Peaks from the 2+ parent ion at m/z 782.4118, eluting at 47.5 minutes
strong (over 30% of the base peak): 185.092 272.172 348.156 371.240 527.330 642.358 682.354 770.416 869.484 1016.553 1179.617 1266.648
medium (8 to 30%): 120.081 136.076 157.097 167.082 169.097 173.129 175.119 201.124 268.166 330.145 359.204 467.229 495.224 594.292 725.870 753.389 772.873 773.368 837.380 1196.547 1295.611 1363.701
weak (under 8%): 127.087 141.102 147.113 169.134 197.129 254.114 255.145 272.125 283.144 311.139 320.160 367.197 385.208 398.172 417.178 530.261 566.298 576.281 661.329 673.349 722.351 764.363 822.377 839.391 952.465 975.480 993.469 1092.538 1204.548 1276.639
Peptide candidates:
* LSPSYFVQDGVVPR [secure]
Modified residues: none
Elemental formula: C72H110N18O21
Theoretical neutral mass: 1562.8093 Da
Precursor error: -0.2 ppm
Backbone bonds with an ion: 12 of 13
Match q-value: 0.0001
Protein: Glycolate oxidase subunit GlcD (glcD, Q55124)
Observed mass: 1562.809 Da
Peak annotations: immonium F at 120.081, immonium Y at 136.076, int(GV) at 157.097, int(SP-H2O) at 167.082, int(VP-CO) at 169.134, a2+ at 173.129, y1+ at 175.119, int(SP) at 185.092, int(VP) at 197.129, b2+ at 201.124, int(SPS-H2O) at 254.114, y2-NH3+ at 255.145, int(SPS) at 272.125, y2+ at 272.172, int(YF-CO) at 283.144, int(YF) at 311.139, int(PSY-H2O) at 330.145, int(PSY) at 348.156, b4-H2O+ at 367.197, y3+ at 371.240, b4+ at 385.208, int(SYF) at 398.172, int(PSYF) at 495.224, y5+ at 527.330, b5-H2O+ at 530.261, int(PSYFV) at 594.292, y6+ at 642.358, y12-H2O++ at 673.349, y12++ at 682.354, int(PSYFVQ) at 722.351, y13++ at 725.870, y7-NH3+ at 753.389, y7+ at 770.416, y8+ at 869.484, y9+ at 1016.553, y10+ at 1179.617, y11+ at 1266.648, y12+ at 1363.701

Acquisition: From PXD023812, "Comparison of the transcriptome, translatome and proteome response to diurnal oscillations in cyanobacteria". Sample source (organism): Synechocystis sp. PCC 6803 substr. GT-I. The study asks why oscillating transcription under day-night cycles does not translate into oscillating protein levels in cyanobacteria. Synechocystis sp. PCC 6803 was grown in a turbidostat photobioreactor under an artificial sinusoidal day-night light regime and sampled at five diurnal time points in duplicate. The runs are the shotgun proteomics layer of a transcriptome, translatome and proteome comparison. Bead-beating lysis in 8 M urea/TEAB, DTT/CAA reduction-alkylation, Lys-C then trypsin digestion, C18 Sep-Pak cleanup; nanoLC on 50 cm C18 column, 90 min gradient, Q Exactive HF data-dependent Top 8 acquisition. Experimental condition: strain: PCC 6803 substrain GT-I; material: cells; medium: BG-11; setting: turbidostat photobioreactor, artificial day-night light regime, 7% CO2. Enzyme: trypsin. Spectra were recorded on Q Exactive HF using HCD fragmentation.